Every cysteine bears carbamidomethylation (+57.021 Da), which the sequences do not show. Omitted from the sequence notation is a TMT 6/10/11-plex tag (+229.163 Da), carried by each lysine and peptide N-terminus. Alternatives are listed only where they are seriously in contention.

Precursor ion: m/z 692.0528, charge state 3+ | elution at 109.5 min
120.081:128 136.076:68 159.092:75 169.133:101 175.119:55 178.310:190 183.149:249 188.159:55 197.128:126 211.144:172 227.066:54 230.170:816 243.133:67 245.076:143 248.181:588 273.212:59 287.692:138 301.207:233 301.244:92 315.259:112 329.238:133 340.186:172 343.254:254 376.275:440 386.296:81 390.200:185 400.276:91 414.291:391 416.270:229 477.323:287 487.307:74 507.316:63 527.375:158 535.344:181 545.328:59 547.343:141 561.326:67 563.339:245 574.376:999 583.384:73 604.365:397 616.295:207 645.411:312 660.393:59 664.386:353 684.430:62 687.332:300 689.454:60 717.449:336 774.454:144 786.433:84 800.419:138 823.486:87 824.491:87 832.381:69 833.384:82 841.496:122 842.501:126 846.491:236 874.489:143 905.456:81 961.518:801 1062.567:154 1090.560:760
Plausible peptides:
1. LGFGLEDEPLEAPTK - firm
Mods: only the fixed ones
Formula: C89[13C]8H154N18[15N]2O29
Monoisotopic mass: 2073.1400 Da
Error: -1.6 ppm
Share of listed intensity explained: 57%
Bond coverage: 13 of 14
Measured neutral mass: 2073.137 Da
Stretches of unproven order: P9-L10
Matched peaks: 376.275: y1+ +K, 477.323: y2+ +T, 574.376: y3+ +P, 287.692: y3++, 645.411: y4+ +A, 774.454: y5+ +E, 343.254: b1+ +L, 400.276: b2+ +G, 547.343: b3+ +F, 604.365: b4+ +G, 717.449: b5+ +L, 846.491: b6+ +E, 961.518: b7+ +D, 1090.560: b8+ +E, 315.259: a1+, 689.454: a5+, 1062.567: a8+, 183.149: int(PL-CO), 211.144: int(PL), 227.066: int(ED-H2O), 243.133: int(LE), 245.076: int(ED), 340.186: int(EPL), 120.081: imm F, 230.170: tag ion

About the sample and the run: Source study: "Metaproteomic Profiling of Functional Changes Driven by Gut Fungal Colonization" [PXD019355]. The specimen is from Mus musculus. Gnotobiotic mice were colonized with a bacterial consortium, a fungal consortium, both, or kept germ-free to study how gut fungi change the host proteome. Jejunal tissue was analysed with TMT 6-plex labelling, with several samples mixed in each run. Sample conditions: material: jejunal tissue. The sample was digested using trypsin. Mass spectrometer: Orbitrap Fusion Lumos. Fragmentation method: HCD.